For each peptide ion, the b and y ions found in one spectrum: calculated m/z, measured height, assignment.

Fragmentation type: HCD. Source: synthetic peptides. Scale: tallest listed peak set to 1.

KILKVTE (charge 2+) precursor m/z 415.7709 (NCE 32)
> 148.060 0.677 <y1>;
> 242.186 0.935 <b2>;
> 249.108 0.806 <y2>;
> 348.177 0.097 <y3>;
> 355.270 0.387 <b3>;
> 476.271 0.516 <y4>;
> 483.365 0.097 <b4>;
> 582.434 0.097 <b5>;
> 589.356 1.000 <y5>;
> 702.440 0.484 <y6>

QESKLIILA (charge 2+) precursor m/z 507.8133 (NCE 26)
> 203.139 1.000 <y2>;
> 258.108 0.097 <b2>;
> 316.223 0.069 <y3>;
> 345.140 0.028 <b3>;
> 350.205 0.056 <b6^2>;
> 406.747 0.319 <b7^2>;
> 463.289 0.167 <b8^2>;
> 473.235 0.028 <b4>;
> 586.320 0.056 <b5>;
> 699.404 0.361 <b6>;
> 757.518 0.208 <y7>;
> 812.488 0.792 <b7>;
> 886.561 0.028 <y8>;
> 925.572 0.028 <b8>

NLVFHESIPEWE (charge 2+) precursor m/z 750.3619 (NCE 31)
> 148.060 0.140 <y1>;
> 228.134 0.120 <b2>;
> 327.203 0.110 <b3>;
> 334.140 1.000 <y2>;
> 474.271 0.070 <b4>;
> 560.235 0.820 <y4>;
> 611.330 0.170 <b5>;
> 740.373 0.300 <b6>;
> 827.405 0.430 <b7>;
> 940.489 0.570 <b8>;
> 1166.584 0.460 <b10>

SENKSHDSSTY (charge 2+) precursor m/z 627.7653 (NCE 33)
> 182.081 0.950 <y1>;
> 217.082 1.000 <b2>;
> 283.129 0.900 <y2>;
> 331.125 0.260 <b3>;
> 399.672 0.650 <b7^2>;
> 443.188 0.790 <b8^2>;
> 486.704 0.520 <b9^2>;
> 519.728 0.420 <y9^2>;
> 537.228 0.450 <b10^2>;
> 683.311 0.290 <b6>;
> 796.311 0.300 <y7>;
> 798.338 0.590 <b7>;
> 885.370 0.380 <b8>;
> 1038.449 0.600 <y9>

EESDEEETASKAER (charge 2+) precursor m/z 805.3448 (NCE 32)
> 175.119 0.290 <y1>;
> 259.092 0.400 <b2>;
> 304.162 0.140 <y2>;
> 375.199 0.370 <y3>;
> 461.151 0.170 <b4>;
> 503.294 0.140 <y4>;
> 510.751 0.110 <y9^2>;
> 575.273 0.280 <y10^2>;
> 590.194 0.150 <b5>;
> 590.326 0.500 <y5>;
> 632.786 0.270 <y11^2>;
> 661.363 0.570 <y6>;
> 676.302 0.950 <y12^2>;
> 719.237 0.050 <b6>;
> 740.824 0.160 <y13^2>;
> 762.410 1.000 <y7>;
> 891.453 0.850 <y8>;
> 1020.496 0.850 <y9>;
> 1149.538 0.370 <y10>;
> 1264.565 0.220 <y11>;
> 1351.597 0.380 <y12>;
> 1435.571 0.080 <b13>

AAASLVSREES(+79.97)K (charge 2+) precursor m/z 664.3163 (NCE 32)
> 143.081 1.000 <b2>;
> 147.113 0.600 <y1>;
> 214.119 0.600 <b3>;
> 301.151 0.680 <b4>;
> 314.111 0.210 <y2>;
> 414.235 0.410 <b5>;
> 600.335 0.360 <b7>;
> 815.329 0.310 <y6>;
> 914.398 0.410 <y7>;
> 1014.521 0.640 <b10>

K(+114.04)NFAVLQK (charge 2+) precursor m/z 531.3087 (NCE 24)
> 147.113 0.690 <y1>;
> 244.166 0.130 <y4^2>;
> 275.171 0.460 <y2>;
> 357.188 0.290 <b2>;
> 388.255 0.880 <y3>;
> 487.324 0.270 <y4>;
> 504.257 0.240 <b3>;
> 558.361 0.540 <y5>;
> 575.294 0.170 <b4>;
> 674.362 0.660 <b5>;
> 705.429 1.000 <y6>;
> 787.446 0.560 <b6>;
> 819.472 0.540 <y7>;
> 915.505 0.550 <b7>

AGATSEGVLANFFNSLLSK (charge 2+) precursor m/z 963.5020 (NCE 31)
> 129.066 0.100 <b2>;
> 147.113 0.320 <y1>;
> 200.103 0.220 <b3>;
> 234.145 0.420 <y2>;
> 301.151 0.210 <b4>;
> 347.229 0.260 <y3>;
> 388.183 0.080 <b5>;
> 460.313 0.160 <y4>;
> 547.345 0.260 <y5>;
> 574.247 0.140 <b7>;
> 661.388 0.390 <y6>;
> 673.315 0.220 <b8>;
> 786.399 0.100 <b9>;
> 808.456 0.430 <y7>;
> 955.525 0.290 <y8>;
> 1069.568 0.610 <y9>;
> 1140.605 0.860 <y10>;
> 1253.689 1.000 <y11>;
> 1352.757 0.150 <y12>;
> 1409.779 0.480 <y13>;
> 1538.821 0.170 <y14>;
> 1625.853 0.160 <y15>

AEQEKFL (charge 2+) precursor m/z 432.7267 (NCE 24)
> 132.102 0.320 <y1>;
> 201.087 0.910 <b2>;
> 279.170 0.140 <y2>;
> 329.146 0.110 <b3>;
> 332.687 0.280 <y5^2>;
> 367.179 0.020 <b6^2>;
> 397.208 0.090 <y6^2>;
> 407.265 0.190 <y3>;
> 458.188 0.090 <b4>;
> 536.308 0.320 <y4>;
> 586.283 0.100 <b5>;
> 664.366 1.000 <y5>;
> 733.352 0.340 <b6>;
> 793.409 0.080 <y6>

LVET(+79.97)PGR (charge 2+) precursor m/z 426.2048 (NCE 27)
> 175.119 0.150 <y1>;
> 213.160 0.630 <b2>;
> 232.140 0.030 <y2>;
> 320.129 0.070 <y5^2>;
> 329.193 1.000 <y3>;
> 369.663 0.200 <y6^2>;
> 510.207 0.080 <y4>;
> 639.250 0.910 <y5>;
> 738.318 0.510 <y6>